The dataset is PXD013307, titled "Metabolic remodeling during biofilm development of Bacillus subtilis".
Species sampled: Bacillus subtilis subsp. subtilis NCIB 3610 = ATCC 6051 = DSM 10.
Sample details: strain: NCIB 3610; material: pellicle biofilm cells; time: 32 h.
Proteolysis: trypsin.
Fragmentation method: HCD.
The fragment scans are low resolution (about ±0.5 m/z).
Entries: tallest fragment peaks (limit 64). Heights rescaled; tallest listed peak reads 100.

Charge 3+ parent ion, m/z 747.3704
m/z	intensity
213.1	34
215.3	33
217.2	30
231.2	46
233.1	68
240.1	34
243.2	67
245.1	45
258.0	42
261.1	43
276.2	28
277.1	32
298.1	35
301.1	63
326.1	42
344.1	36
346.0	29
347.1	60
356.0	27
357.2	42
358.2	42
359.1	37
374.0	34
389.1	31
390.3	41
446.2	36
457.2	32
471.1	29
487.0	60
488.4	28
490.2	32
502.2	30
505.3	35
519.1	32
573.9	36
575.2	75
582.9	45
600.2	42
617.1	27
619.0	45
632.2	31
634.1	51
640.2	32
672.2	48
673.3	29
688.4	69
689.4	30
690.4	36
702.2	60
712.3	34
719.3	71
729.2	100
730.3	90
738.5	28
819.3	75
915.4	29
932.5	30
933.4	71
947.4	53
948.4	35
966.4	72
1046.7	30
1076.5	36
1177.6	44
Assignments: [(233.1, "a2"), (261.1, "b2"), (276.2, "y2"), (346.0, "b6++"), (347.1, "y3"), (446.2, "y4"), (575.2, "y5"), (582.9, "b10++"), (688.4, "y6"), (689.4, "y6 isotope"), (719.3, "y12++"), (819.3, "y7"), (915.4, "b8-NH3"), (932.5, "b8"), (947.4, "y8"), (948.4, "y8 isotope"), (1076.5, "y9"), (1177.6, "y10")]
Best match: M(+15.99)LSQTLLEMTEQMIEVAEK
Estimated confidence: 99%
Chemical formula: C94H162N22O34S3 | Monoisotopic mass: 2239.0786 Da | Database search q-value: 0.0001 | Source protein: Uncharacterized protein YppE (yppE, P50833) | Taxon: Bacillus subtilis | Observed mass: 2239.089 Da | Order not fixed by the main ion series: M1-L2, S3-L6, E18-K19